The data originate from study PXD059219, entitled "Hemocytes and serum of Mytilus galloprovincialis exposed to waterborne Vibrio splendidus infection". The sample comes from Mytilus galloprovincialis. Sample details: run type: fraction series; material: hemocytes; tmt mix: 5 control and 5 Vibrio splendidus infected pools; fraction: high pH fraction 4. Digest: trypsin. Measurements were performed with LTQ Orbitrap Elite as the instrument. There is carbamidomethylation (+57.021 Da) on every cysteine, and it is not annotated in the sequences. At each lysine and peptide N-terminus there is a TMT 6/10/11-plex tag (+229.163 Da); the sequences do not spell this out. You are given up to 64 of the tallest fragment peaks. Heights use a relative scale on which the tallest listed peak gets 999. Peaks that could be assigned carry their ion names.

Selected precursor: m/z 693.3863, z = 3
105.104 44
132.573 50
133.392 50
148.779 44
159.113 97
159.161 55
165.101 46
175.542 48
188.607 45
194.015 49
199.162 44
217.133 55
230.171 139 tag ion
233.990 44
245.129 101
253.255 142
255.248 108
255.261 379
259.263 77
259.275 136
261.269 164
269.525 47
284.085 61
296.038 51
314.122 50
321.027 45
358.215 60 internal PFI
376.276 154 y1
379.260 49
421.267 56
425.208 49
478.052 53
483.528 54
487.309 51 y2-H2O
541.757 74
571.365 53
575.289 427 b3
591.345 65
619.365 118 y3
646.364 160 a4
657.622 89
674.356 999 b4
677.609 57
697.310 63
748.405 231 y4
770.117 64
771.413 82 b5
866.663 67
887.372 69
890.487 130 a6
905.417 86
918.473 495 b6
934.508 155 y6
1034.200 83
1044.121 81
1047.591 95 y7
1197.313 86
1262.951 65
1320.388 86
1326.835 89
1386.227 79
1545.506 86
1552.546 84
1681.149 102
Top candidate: DTEVPFIISVENEK, probability 0.99
Modifications: only the fixed ones; Theoretical neutral mass: 2077.1349 Da; Error: +1.1 ppm; Matched intensity: 46%; Bond coverage: 9 of 13; Observed mass: 2077.137 Da